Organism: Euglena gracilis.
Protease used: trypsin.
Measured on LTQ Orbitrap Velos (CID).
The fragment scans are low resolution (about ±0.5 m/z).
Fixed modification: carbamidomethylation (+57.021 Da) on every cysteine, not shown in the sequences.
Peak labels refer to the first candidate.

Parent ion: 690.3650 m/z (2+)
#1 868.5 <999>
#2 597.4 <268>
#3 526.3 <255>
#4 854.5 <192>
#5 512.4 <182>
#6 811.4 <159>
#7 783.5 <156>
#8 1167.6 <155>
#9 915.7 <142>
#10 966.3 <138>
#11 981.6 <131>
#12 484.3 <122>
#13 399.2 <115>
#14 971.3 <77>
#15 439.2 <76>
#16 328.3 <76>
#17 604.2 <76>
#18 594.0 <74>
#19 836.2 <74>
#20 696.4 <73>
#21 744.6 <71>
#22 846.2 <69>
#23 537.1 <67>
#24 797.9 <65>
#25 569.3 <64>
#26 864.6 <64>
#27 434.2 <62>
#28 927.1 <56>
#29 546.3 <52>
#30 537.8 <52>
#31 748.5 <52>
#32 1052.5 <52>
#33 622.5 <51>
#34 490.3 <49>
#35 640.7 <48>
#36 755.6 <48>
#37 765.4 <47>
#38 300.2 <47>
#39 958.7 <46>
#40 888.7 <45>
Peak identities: 439.2 [y3 +TYR], 526.3 [y4 +S], 597.4 [y5 +A], 696.4 [y6 +V], 811.4 [y7 +D], 868.5 [y8 +G], 981.6 [y9 +L], 1052.5 [y10 +A], 1167.6 [y11 +D], 328.3 [b3 +VLD], 399.2 [b4 +A], 512.4 [b5 +L], 569.3 [b6 +G], 783.5 [b8 +DV], 854.5 [b9 +A], 765.4 [b8-18], 300.2 [a3], 484.3 [a5]
Plausible peptides: {"VLDALGDVASTYR": "firm"}
Chemical formula: C60H98N16O21
Monoisotopic mass: 1378.7092 Da
Explained intensity: 68%
Cleavages seen: 9 of 12
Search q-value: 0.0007
Protein: Beta-1,3-glucan phosphorylase (LDP2, A0A8D5B407)
Position in protein: 750-762
Observed mass: 1378.715 Da
Stretches of unproven order: V1-L2, T11-R13